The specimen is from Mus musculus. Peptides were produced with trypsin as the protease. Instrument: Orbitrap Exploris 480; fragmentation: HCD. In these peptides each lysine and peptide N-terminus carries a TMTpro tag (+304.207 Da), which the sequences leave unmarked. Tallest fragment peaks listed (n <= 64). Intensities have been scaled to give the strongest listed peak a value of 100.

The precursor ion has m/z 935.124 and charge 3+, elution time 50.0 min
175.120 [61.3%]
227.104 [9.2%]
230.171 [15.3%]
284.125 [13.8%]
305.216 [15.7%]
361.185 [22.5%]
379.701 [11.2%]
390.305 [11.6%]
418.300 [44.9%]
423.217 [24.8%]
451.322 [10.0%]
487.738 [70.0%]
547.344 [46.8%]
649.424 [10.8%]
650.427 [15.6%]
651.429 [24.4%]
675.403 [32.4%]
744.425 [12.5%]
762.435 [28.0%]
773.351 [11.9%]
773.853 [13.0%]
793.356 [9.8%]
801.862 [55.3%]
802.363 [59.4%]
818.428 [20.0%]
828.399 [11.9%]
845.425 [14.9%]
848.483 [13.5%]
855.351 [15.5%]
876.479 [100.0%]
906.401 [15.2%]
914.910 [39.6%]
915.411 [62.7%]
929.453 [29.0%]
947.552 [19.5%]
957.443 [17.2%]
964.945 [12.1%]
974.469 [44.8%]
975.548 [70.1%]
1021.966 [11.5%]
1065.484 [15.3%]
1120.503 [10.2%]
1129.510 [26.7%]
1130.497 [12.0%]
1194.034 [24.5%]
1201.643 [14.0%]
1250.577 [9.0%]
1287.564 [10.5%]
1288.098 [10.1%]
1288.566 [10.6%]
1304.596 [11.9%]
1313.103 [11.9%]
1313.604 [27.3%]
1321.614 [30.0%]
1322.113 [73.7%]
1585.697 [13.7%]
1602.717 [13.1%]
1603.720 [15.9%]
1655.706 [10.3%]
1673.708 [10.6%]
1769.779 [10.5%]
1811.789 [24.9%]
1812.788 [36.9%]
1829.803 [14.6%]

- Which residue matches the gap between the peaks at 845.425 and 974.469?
  Gap of 129.044 observed, consistent with residue mass 129.043 for glutamate (E).

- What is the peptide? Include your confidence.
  {"LEQSNVPEGPGSGTGDESSGPRGER": "99%"}

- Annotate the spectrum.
  175.12 is y1 | 227.10 is int PE | 284.13 is int PEG | 305.22 is whole tag | 361.19 is y3 | 379.70 is y7^2 | 390.31 is a1 | 418.30 is b1 | 423.22 is y8^2 | 487.74 is y9^2 | 547.34 is b2 | 675.40 is b3 | 744.43 is b4-H2O | 762.44 is b4 | 773.35 is y16^2 | 773.85 is y16^2 iso1 | 793.36 is y17-NH3^2 | 801.86 is y17^2 | 802.36 is y17^2 iso1 | 828.40 is y8-NH3 | 845.43 is y8 | 848.48 is a5 | 876.48 is b5 | 906.40 is y19-NH3^2 | 914.91 is y19^2 | 915.41 is y19^2 iso1 | 929.45 is precursor-NH3^3 | 947.55 is a6 | 957.44 is y9-NH3 | 974.47 is y9 | 975.55 is b6 | 1120.50 is y23-NH3^2 | 1201.64 is b8 | 1287.56 is y13-NH3 | 1288.57 is y13-NH3 iso1 | 1304.60 is y13 | 1585.70 is y17-NH3 | 1602.72 is y17 | 1603.72 is y17 iso1 | 1811.79 is y19-NH3 | 1812.79 is y19-NH3 iso1

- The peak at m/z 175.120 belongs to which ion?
  m/z 175.120, ion y1, the last residue (R), charge 1+.